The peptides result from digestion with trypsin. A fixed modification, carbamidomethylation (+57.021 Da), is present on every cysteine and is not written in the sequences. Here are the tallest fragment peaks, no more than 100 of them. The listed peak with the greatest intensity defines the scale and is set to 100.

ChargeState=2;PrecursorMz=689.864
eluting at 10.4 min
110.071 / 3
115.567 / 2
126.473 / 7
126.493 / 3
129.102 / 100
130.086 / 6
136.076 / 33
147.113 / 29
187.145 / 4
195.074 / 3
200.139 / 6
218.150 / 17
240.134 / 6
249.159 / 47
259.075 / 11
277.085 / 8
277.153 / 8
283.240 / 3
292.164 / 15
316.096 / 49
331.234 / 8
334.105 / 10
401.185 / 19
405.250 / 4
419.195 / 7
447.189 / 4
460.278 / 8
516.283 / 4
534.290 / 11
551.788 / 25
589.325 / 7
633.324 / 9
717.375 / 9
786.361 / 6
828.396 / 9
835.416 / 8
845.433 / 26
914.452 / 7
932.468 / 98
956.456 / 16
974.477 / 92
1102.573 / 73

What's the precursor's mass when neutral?
1377.713 Da, obtained as 2 × (m/z − 1.00728).

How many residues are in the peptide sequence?
The peptide has 11 residues.

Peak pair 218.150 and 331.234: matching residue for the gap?
They sit 113.084 apart, and that matches leucine or isoleucine (L/I) (residue mass 113.084).

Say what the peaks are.
147.11 y1 +K; 218.15 y2 +A; 331.23 y3 +L; 460.28 y4 +E; 589.33 y5 +E; 717.38 y6 +Q; 845.43 y7 +Q; 974.48 y8 +E; 1102.57 y9 +K; 551.79 y9++; 633.32 y10++ +Y; 277.15 b2 +LY; 405.25 b3 +K; 534.29 b4 +E; 129.10 y1-H2O; 130.09 y1-NH3; 200.14 y2-H2O; 828.40 y7-NH3; 956.46 y8-H2O; 516.28 b4-H2O; 249.16 a2; 292.16 YK internal; 136.08 imm. Y

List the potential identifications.
#1 LYKEQQEELAK (0.99)

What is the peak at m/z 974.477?
m/z 974.477 is due to y8, that is, the last 8 residues (EQQEELAK), charge 1+.

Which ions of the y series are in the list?
y1, y2, y3, y4, y5, y6, y7, y8, y9 and y10.

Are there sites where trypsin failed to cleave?
Number missed: 1, directly after K3.

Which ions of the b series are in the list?
b2, b3 and b4.